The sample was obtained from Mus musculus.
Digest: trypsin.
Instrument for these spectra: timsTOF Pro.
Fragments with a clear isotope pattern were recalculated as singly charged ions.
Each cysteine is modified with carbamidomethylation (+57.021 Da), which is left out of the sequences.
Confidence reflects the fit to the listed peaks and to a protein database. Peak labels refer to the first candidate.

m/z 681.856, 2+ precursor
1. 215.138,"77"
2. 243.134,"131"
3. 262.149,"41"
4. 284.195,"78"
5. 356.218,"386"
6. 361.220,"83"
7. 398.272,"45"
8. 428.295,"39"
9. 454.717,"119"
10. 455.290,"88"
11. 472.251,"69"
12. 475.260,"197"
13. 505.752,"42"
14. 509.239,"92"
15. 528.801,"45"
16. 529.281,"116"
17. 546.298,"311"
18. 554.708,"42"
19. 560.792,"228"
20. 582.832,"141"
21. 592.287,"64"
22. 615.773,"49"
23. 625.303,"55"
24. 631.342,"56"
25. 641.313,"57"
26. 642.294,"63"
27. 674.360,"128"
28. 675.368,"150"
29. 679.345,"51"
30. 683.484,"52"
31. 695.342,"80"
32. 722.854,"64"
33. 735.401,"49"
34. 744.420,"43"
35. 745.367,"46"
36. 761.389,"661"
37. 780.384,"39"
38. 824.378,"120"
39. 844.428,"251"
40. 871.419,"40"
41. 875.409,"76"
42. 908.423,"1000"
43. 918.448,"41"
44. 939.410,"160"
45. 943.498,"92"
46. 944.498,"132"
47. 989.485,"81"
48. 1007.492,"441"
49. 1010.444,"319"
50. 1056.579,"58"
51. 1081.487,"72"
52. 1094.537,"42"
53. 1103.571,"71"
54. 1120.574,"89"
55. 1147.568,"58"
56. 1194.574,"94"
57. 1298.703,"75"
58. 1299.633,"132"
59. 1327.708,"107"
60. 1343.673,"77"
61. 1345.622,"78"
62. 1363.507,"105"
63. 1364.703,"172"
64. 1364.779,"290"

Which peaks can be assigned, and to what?
262.149 -> y2 +SR, 361.220 -> y3 +V, 475.260 -> y4 +N, 546.298 -> y5 +A, 674.360 -> y6 +Q, 761.389 -> y7 +S, 908.423 -> y8 +M(ox), 454.717 -> y8(2+), 1007.492 -> y9 +V, 1120.574 -> y10 +L, 560.792 -> y10(2+), 243.134 -> b2 +IE, 356.218 -> b3 +L, 455.290 -> b4 +V, 844.428 -> y8-CH4SO, 943.498 -> y9-CH4SO, 989.485 -> y9-H2O, 1056.579 -> y10-CH4SO, 871.419 -> b8-NH3, 215.138 -> a2

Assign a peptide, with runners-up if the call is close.
IELVM(ox)SQANVSR [secure, 99%]